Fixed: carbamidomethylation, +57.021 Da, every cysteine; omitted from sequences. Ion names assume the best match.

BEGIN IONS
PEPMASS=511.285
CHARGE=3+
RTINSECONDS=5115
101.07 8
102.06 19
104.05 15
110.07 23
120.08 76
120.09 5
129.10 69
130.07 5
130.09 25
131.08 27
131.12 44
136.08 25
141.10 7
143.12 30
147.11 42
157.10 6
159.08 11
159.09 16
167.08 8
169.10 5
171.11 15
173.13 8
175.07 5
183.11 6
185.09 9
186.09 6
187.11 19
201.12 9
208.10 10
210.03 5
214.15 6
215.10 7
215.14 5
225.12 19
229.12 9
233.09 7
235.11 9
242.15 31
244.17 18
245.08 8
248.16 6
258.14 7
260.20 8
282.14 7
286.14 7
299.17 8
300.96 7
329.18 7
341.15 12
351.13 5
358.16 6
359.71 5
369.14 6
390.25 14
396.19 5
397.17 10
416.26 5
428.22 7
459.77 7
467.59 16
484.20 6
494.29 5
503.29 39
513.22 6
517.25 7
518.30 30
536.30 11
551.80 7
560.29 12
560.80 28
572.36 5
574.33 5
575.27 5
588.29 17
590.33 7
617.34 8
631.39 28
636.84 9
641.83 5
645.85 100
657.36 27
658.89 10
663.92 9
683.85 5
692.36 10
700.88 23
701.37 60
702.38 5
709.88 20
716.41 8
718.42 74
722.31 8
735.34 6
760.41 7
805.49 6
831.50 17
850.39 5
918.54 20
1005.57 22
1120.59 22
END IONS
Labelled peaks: 147.11 y1, 390.25 y3, 518.30 y4, 631.39 y5, 718.42 y6, 359.71 y6(2+), 831.50 y7, 416.26 y7(2+), 918.54 y8, 459.77 y8(2+), 1005.57 y9, 503.29 y9(2+), 1120.59 y10, 560.80 y10(2+), 617.34 y11(2+), 645.85 y12(2+), 709.88 y13(2+), 242.15 b2, 299.17 b3, 129.10 y1-H2O, 130.09 y1-NH3, 494.29 y9-H2O(2+), 551.80 y10-H2O(2+), 700.88 y13-H2O(2+), 701.37 y13-NH3(2+), 225.12 b2-NH3, 282.14 b3-NH3, 214.15 a2, 143.12 internal GL-CO, 171.11 internal GL, 173.13 internal SL-CO, 175.07 internal SS, 183.11 internal SL-H2O, 186.09 internal QG, 201.12 internal SL, 229.12 internal LD, 286.14 internal GLD, 329.18 internal SLQ, 101.07 Q immonium
Likeliest peptide: IQGLDSSLSLQSRK (confidence 99%)
Chemical formula: C64H114N20O23 | Share of listed intensity explained: 55% | Backbone bonds with an ion: 12 of 13 | Protein match: Intermembrane lipid transfer protein VPS13C (VPS13C, Q709C8) | Location: 1109-1122 | Protein's organism: Homo sapiens | Residues whose order the peaks leave open: S12-R13

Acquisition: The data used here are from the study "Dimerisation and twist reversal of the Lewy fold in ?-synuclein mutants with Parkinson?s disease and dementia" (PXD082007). Organism(s): Homo sapiens. Conditions of this sample: material: brain; extract: sarkosyl-insoluble fraction; clinical group: Parkinson's disease; method: label-free LC-MS/MS, Q Exactive Plus. Protease: trypsin. Fragmentation type: HCD.